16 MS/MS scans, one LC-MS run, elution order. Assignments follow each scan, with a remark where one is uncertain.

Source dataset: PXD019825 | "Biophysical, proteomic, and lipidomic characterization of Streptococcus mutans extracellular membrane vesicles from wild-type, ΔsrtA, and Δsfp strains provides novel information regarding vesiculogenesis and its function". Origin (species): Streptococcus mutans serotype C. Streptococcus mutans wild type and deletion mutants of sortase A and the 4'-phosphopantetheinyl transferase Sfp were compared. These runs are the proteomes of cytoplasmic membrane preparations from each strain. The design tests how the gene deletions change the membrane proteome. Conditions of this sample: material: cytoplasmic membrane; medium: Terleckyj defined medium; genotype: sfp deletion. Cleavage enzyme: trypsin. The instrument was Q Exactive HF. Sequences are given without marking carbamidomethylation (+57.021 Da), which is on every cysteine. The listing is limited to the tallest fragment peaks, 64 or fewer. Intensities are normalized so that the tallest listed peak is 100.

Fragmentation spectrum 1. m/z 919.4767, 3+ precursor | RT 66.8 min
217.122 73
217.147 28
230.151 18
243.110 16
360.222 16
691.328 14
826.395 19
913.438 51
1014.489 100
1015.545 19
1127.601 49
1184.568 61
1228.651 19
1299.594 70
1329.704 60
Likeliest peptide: NQEYRPLLLTTKDGLTSYTSDAAAK
Posterior probability: 90%
Calculated monoisotopic mass: 2755.4028 Da
Species: Streptococcus mutans
Interpreted peaks: 230.151 = int(TK), 243.110 = b2, 360.222 = y4, 691.328 = b5, 826.395 = y8, 913.438 = y9, 1014.489 = y10, 1127.601 = b9, 1184.568 = y12, 1228.651 = b10, 1299.594 = y13, 1329.704 = b11

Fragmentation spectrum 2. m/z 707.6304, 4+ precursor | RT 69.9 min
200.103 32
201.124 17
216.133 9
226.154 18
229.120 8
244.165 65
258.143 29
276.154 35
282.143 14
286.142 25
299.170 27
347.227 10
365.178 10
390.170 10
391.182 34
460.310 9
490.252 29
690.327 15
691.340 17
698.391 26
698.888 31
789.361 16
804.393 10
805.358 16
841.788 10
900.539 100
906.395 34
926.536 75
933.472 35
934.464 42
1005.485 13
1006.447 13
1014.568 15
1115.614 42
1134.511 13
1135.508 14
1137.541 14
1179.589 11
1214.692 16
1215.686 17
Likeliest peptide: KVSIFASEDGIIHTNPKYDGANIIPK
Posterior probability: 60%
Interpreted peaks: 226.154 = y2-H2O, 244.165 = y2, 1179.589 = b22²⁺, 1215.686 = y11
Apparently also in the isolation window: LGDYKNLEVSVEESKEVTDAEVDEK [z=4] - 276.154 = y2, 286.142 = b3, 391.182 = y3, 490.252 = y4, 690.327 = y6, 691.340 = b6, 805.358 = y7, 933.472 = b8, 1134.511 = y10

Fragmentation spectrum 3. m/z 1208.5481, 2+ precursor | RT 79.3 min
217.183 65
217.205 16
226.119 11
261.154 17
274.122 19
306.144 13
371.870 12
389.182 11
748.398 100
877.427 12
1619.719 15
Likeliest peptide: MAAAYAAFSNGGTYYEPQYVNK
Posterior probability: 60%
Interpreted peaks: 226.119 = int(PQ), 261.154 = y2, 274.122 = b3, 306.144 = int(AAY), 389.182 = int(PQY), 748.398 = y6, 877.427 = y7, 1619.719 = y14

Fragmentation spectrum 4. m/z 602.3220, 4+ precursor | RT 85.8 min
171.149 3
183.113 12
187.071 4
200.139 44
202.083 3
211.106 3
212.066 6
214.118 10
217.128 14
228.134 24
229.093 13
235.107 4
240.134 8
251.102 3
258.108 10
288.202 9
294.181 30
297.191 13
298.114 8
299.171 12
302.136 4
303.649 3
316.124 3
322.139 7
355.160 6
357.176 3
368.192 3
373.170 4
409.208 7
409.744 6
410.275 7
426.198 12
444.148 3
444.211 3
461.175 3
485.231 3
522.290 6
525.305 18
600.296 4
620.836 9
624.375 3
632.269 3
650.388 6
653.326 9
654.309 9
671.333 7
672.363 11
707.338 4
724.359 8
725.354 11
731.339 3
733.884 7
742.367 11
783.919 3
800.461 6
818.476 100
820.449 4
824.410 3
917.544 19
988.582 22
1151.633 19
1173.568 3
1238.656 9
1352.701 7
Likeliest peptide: NLASVDAAVVNNSYAVPAKIDFK
Posterior probability: 99%
Calculated monoisotopic mass: 2405.2591 Da
Interpreted peaks: 187.071 = int(DA), 200.139 = a2, 202.083 = int(NS), 211.106 = b2-NH3, 214.118 = int(VN), 228.134 = b2, 229.093 = int(NN), 235.107 = int(YA), 251.102 = int(SY), 258.108 = int(DAA), 294.181 = y2, 297.191 = int(PAK), 298.114 = int(NNS-H2O), 299.171 = b3, 302.136 = int(SVD), 316.124 = int(NNS), 322.139 = int(SYA), 357.176 = int(VDAA), 368.192 = b4-H2O, 373.170 = int(ASVD), 409.208 = y3, 409.744 = y7²⁺, 410.275 = int(PAKI), 522.290 = y4, 525.305 = int(PAKID), 600.296 = b6, 650.388 = y5, 653.326 = b7-H2O, 654.309 = b7-NH3, 671.333 = b7, 724.359 = b8-H2O, 725.354 = b8-NH3, 733.884 = y13²⁺, 742.367 = b8, 800.461 = y7-H2O, 818.476 = y7, 824.410 = b9-NH3, 917.544 = y8, 988.582 = y9, 1151.633 = y10

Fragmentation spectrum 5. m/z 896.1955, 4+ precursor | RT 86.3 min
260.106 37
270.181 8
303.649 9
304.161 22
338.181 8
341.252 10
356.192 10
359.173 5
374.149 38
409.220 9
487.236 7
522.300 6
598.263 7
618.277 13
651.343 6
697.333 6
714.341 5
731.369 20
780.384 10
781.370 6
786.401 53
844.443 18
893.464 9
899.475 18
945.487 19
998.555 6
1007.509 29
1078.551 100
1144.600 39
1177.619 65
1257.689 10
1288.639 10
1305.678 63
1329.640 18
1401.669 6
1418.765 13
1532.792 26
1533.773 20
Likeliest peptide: VKLTSDAQTGHQM[Oxidation]TYQEFDKIAQTLIAQDER
Posterior probability: 90%
Calculated monoisotopic mass: 3580.7468 Da
Species: Streptococcus mutans
Interpreted peaks: 304.161 = y2, 341.252 = b3, 618.277 = y5, 714.341 = y6-NH3, 731.369 = y6, 844.443 = y7, 945.487 = y8, 1144.600 = y10, 1257.689 = y11
Apparently also in the isolation window: MQNLQVANLEEIAYR [z=2] - 260.106 = b2, 338.181 = y2, 374.149 = b3, 409.220 = y3, 522.300 = y4, 651.343 = y5, 780.384 = y6, 893.464 = y7, 1007.509 = y8, 1078.551 = y9, 1177.619 = y10, 1305.678 = y11, 1418.765 = y12, 1532.792 = y13

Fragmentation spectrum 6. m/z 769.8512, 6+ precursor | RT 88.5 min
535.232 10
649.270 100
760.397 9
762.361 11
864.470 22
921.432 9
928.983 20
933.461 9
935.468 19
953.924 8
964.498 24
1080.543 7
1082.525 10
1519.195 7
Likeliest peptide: GIHKNDKAANDHLSILEAWSYDDTPYLHDDGDNMINMDNR
Posterior probability: 60%
Interpreted peaks: 535.232 = y4, 649.270 = y5, 762.361 = y6, 864.470 = b8, 928.983 = b17²⁺, 964.498 = b18²⁺

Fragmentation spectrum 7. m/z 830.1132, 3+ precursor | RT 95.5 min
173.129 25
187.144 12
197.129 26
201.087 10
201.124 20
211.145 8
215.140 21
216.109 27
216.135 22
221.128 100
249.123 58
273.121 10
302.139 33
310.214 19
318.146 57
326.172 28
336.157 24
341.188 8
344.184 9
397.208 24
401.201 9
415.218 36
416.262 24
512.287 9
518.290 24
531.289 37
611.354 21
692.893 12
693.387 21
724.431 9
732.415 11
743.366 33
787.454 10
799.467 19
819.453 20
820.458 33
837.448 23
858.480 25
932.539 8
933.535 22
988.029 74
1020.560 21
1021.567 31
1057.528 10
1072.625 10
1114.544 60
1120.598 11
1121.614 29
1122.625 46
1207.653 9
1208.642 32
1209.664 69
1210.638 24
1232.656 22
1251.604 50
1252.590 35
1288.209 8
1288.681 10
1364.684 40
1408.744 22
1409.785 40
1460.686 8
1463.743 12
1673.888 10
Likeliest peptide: LTEAVPGFPIVLHGGSGIPDDQIR
Posterior probability: 99%
Calculated monoisotopic mass: 2487.3122 Da
Species: Streptococcus mutans
Interpreted peaks: 187.144 = a2, 197.129 = b2-H2O, 215.140 = b2, 310.214 = int(PIV), 326.172 = b3-H2O, 344.184 = b3, 397.208 = b4-H2O, 401.201 = int(TEAV), 415.218 = b4, 416.262 = y3, 512.287 = int(PGFPI), 531.289 = y4, 611.354 = int(PGFPIV), 743.366 = y6, 837.448 = y16²⁺, 988.029 = y19²⁺, 1057.528 = y10, 1114.544 = y11, 1251.604 = y12, 1364.684 = y13, 1463.743 = y14, 1673.888 = y16

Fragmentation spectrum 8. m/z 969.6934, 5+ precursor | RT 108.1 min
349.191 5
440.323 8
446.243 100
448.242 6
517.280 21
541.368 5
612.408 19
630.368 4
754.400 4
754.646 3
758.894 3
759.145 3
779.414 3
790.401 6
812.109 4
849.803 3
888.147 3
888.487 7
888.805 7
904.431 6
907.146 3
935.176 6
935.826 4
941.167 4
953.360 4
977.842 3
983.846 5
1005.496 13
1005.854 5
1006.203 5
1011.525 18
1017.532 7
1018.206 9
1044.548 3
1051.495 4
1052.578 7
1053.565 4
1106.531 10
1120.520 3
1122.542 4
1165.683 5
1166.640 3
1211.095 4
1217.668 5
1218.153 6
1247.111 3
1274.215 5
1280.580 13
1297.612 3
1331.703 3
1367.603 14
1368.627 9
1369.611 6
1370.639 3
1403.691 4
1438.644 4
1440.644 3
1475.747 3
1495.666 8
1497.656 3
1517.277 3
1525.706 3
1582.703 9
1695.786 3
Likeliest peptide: no confident match

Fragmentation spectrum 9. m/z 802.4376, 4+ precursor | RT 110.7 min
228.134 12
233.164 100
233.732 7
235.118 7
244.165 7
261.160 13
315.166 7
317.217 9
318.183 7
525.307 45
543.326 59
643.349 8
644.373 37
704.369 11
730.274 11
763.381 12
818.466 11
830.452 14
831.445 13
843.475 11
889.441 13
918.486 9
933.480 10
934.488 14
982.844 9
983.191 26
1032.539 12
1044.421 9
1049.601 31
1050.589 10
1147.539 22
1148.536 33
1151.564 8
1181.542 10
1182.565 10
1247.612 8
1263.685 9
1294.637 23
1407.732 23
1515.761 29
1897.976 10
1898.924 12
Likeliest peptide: FLGGIEDMPRIPDIIYIVDPHKEQIAVK
Posterior probability: 60%
Interpreted peaks: 228.134 = int(LGG), 233.164 = a2, 261.160 = b2, 317.217 = y3, 318.183 = b3, 525.307 = y9²⁺, 818.466 = y14-NH3²⁺, 982.844 = y26³⁺, 1049.601 = y9, 1263.685 = y11
Apparently also in the isolation window: SLNPECLDDIVDDSWTPAVTR [z=3] - 315.166 = b3, 543.326 = y5, 644.373 = y6, 830.452 = y7, 1044.421 = b9, 1147.539 = y10

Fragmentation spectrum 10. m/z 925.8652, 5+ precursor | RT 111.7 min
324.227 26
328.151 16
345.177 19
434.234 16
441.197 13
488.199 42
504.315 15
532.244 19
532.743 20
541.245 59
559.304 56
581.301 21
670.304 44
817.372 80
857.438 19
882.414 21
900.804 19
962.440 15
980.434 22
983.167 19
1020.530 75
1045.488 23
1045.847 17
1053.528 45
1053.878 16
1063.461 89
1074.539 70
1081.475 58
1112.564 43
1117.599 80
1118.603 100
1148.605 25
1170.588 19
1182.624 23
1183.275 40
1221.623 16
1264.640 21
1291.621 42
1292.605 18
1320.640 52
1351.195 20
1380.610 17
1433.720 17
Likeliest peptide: TPEVDQFYTPLLSSTM[Oxidation]VSDELERPNVVKLGDKYYLFTASR
Posterior probability: 90%
Calculated monoisotopic mass: 4624.3047 Da
Species: Streptococcus mutans
Interpreted peaks: 324.227 = int(PLL), 328.151 = b3, 434.234 = y4, 441.197 = int(PEVD), 581.301 = y5, 670.304 = b6, 817.372 = b7, 857.438 = y7, 900.804 = y23³⁺, 962.440 = b8-H2O, 980.434 = b8, 1020.530 = y8, 1063.461 = b9-H2O, 1074.539 = y28³⁺, 1081.475 = b9, 1148.605 = y9, 1291.621 = b11, 1320.640 = y11, 1433.720 = y12

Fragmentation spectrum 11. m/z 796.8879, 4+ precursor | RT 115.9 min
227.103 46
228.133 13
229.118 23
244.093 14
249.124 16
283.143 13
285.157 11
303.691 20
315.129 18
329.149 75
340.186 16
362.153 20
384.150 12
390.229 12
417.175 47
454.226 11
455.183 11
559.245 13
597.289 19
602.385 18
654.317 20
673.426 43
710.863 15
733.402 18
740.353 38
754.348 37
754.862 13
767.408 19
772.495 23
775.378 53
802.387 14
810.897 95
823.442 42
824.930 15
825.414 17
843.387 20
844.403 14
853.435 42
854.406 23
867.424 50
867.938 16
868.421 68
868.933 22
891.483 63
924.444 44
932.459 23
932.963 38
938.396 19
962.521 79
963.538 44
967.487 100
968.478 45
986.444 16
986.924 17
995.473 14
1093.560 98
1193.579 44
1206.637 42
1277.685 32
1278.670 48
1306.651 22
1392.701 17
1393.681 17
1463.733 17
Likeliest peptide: MTFPGFDAAVNAVQSGQADALMAGTTVTKER
Posterior probability: 90%
Calculated monoisotopic mass: 3183.5329 Da
Species: Streptococcus mutans
Interpreted peaks: 315.129 = int(QAD), 362.153 = b3-H2O, 417.175 = int(PGFD), 559.245 = int(PGFDAA), 733.402 = y6, 824.930 = y16²⁺, 868.421 = y17²⁺, 891.483 = y8, 932.459 = y18²⁺, 932.963 = y18²⁺ 13C, 938.396 = b9, 962.521 = y9, 1093.560 = y10, 1206.637 = y11, 1277.685 = y12, 1392.701 = y13, 1463.733 = y14

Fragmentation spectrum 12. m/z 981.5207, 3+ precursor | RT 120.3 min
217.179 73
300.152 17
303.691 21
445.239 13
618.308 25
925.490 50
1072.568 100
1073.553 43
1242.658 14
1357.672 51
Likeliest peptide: VAEATELTKKDSAAAVDAVFSAVSSYLAK
Posterior probability: 60%
Interpreted peaks: 300.152 = b3, 925.490 = y9, 1072.568 = y10, 1242.658 = y12

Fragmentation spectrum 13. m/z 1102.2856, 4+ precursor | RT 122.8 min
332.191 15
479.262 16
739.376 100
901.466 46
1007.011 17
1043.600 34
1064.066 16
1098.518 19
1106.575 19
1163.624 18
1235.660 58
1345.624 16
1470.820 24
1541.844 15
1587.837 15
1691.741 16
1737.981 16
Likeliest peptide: LTSDAQTGHQMTYQEFDKIAQTLIAQDERYAIPYFNAK
Posterior probability: 60%
Interpreted peaks: 332.191 = y3, 479.262 = y4, 739.376 = y6, 1007.011 = y17²⁺, 1106.575 = y19²⁺, 1691.741 = b15

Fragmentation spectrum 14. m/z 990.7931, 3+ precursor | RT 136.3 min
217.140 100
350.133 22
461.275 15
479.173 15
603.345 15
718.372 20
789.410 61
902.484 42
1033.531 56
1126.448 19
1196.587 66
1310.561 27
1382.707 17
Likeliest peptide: YGEEPNM[Oxidation]FAALAYDSVYMIADAAKDAK
Posterior probability: 90%
Calculated monoisotopic mass: 2969.3463 Da
Species: Streptococcus mutans
Interpreted peaks: 350.133 = b3, 461.275 = y4, 479.173 = b4, 603.345 = y6, 718.372 = y7, 789.410 = y8, 902.484 = y9, 1033.531 = y10, 1126.448 = b10, 1196.587 = y11, 1310.561 = b12, 1382.707 = y13

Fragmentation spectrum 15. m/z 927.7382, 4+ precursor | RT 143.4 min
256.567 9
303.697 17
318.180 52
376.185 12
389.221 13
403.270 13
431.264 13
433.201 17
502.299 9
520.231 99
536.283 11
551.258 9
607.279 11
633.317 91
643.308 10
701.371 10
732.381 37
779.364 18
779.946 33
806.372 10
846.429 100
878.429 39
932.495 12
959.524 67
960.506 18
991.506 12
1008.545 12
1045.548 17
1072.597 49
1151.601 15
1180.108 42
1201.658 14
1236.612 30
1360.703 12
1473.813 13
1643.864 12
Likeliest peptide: FGLIAFGSSLDQIGPFSQTVKENAQLLNVISGNDK
Posterior probability: 90%
Calculated monoisotopic mass: 3706.9206 Da
Species: Streptococcus mutans
Interpreted peaks: 318.180 = b3, 376.185 = y3, 403.270 = a4, 431.264 = b4, 433.201 = y4, 502.299 = b5, 520.231 = y5, 633.317 = y6, 732.381 = y7, 846.429 = y8, 959.524 = y9, 1072.597 = y10, 1151.601 = y21²⁺, 1180.108 = y22²⁺, 1236.612 = b12

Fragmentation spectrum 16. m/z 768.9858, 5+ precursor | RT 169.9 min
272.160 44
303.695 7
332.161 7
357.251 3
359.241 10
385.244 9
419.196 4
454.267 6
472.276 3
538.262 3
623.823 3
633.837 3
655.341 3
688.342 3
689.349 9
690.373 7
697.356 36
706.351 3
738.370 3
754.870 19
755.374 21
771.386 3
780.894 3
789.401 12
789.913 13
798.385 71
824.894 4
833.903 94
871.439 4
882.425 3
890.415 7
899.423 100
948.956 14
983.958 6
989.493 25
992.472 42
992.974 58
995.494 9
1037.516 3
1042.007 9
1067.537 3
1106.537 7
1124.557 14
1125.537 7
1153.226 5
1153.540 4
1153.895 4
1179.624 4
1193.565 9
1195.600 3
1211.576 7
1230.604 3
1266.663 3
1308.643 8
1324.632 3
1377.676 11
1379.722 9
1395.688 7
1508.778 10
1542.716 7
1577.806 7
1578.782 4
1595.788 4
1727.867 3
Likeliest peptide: TVALSGLDTLSHALESYVSVMASDFTRPWSMEAIR
Posterior probability: 99%
Calculated monoisotopic mass: 3839.8862 Da
Species: Streptococcus mutans
Interpreted peaks: 272.160 = b3, 357.251 = a4, 359.241 = y3, 385.244 = b4, 454.267 = b5-H2O, 472.276 = b5, 623.823 = y10²⁺, 633.837 = b13²⁺, 688.342 = y6-H2O, 690.373 = b14²⁺, 697.356 = y11²⁺, 706.351 = y6, 754.870 = y12²⁺, 755.374 = y12²⁺ 13C, 798.385 = y13²⁺, 824.894 = y14-H2O²⁺, 833.903 = y14²⁺, 890.415 = y15-H2O²⁺, 899.423 = y15²⁺, 948.956 = y16²⁺, 983.958 = y17-NH3²⁺, 989.493 = y8, 992.472 = y17²⁺, 992.974 = y17²⁺ 13C, 1042.007 = y18²⁺, 1266.663 = b13, 1508.778 = b15, 1577.806 = b16-H2O